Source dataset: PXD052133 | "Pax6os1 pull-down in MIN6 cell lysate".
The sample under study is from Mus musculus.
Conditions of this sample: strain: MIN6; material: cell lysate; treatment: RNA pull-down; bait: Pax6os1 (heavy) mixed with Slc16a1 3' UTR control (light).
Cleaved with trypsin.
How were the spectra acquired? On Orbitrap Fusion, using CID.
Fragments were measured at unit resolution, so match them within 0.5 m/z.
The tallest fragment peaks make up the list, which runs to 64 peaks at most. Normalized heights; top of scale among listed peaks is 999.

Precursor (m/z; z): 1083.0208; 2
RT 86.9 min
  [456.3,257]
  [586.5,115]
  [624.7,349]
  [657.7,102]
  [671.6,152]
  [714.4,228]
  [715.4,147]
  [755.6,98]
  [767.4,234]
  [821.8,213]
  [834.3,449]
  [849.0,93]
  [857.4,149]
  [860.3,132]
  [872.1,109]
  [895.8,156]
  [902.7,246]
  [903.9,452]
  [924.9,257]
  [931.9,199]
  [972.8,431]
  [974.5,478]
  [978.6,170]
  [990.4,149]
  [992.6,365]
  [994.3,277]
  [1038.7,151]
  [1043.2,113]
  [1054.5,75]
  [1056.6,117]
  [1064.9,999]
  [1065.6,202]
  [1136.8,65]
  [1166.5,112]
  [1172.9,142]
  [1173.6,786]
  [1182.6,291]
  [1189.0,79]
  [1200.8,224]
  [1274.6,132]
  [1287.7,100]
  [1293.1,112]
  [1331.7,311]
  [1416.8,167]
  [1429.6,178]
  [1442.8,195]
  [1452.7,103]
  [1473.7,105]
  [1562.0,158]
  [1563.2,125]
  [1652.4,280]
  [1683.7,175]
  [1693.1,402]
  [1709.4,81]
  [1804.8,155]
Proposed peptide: AASADSTTEGTPTDGFTVLSTK(+8.01)
Conf.: good
PTMs: a heavy SILAC label on K22
Bond coverage: 4 of 21
Protein: Core histone macro-H2A.1 (Macroh2a1, Q9QZQ8)
Measured neutral mass: 2164.027 Da
Residues the ladder does not order: A1-E9, P12-V18, L19-K22
Marked peaks: {"y4": 456.3, "y11": 1173.6, "y12 +T": 1274.6, "y13 +G": 1331.7, "b9": 834.3, "b11 +GT": 992.6, "y14-H2O": 1442.8, "b11-H2O": 974.5, "b19-H2O": 1804.8}